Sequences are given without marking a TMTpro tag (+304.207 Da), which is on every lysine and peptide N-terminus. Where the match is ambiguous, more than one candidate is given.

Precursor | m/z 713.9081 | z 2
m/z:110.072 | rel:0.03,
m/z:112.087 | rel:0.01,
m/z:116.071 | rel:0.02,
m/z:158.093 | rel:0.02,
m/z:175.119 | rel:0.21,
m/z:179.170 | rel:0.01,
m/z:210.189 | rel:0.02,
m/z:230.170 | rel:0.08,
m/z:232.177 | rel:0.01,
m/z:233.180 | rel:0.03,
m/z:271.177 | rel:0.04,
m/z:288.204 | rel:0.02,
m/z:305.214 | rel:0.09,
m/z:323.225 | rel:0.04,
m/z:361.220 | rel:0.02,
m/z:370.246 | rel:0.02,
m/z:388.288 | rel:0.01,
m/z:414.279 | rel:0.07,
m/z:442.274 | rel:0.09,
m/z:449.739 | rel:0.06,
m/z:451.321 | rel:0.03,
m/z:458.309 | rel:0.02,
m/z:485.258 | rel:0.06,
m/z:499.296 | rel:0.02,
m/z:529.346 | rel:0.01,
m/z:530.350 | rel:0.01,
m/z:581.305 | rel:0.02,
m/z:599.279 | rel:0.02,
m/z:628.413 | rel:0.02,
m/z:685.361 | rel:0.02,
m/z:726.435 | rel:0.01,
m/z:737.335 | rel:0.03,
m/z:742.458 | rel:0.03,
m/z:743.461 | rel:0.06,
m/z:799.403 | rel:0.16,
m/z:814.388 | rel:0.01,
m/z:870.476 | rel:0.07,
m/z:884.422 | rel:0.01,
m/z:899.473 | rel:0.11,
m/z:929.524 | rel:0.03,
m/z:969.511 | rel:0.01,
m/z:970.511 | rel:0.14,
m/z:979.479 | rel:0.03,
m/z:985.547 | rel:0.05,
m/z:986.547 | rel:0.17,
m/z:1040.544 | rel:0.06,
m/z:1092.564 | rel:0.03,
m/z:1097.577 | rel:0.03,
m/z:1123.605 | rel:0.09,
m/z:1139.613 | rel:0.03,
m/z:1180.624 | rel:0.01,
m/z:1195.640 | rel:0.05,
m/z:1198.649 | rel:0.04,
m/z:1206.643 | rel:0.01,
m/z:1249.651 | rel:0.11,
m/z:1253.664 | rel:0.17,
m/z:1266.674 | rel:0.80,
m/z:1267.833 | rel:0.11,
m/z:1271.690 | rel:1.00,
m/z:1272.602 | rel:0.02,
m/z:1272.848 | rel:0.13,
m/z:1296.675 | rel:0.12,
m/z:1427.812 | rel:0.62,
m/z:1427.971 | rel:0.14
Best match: HGGENVAAVLR
ID confidence: high
Mods: only the fixed ones
Intensity explained: 20%
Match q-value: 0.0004
Protein: 2-hydroxyacyl-CoA lyase 2 (ILVBL, A1L0T0)
Protein positions: 53-63
Observed mass: 1425.802 Da
Order not shown by the fragments: G3-E4
Ion assignments:
| m/z | ion |
|---|---|
| 175.119 | y1 |
| 288.204 | y2 |
| 458.309 | y4 |
| 529.346 | y5 |
| 628.413 | y6 |
| 742.458 | y7 |
| 985.547 | y10 |
| 442.274 | b1 |
| 499.296 | b2 |
| 685.361 | b4 |
| 799.403 | b5 |
| 449.739 | b6(2+) |
| 969.511 | b7 |
| 485.258 | b7(2+) |
| 1040.544 | b8 |
| 1139.613 | b9 |
| 158.093 | y1-NH3 |
| 271.177 | y2-NH3 |
| 370.246 | y3-NH3 |
| 414.279 | a1 |
| 110.072 | immonium H |
| 112.087 | immonium R-NH3 |
| 305.214 | intact tag |

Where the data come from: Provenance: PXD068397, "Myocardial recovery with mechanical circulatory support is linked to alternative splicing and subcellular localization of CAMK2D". This one is from Homo sapiens. The proteins had been digested by trypsin. Tandem mass spectra were obtained on Q Exactive HF-X. Charge deconvolution was applied to those fragments whose charge was readable.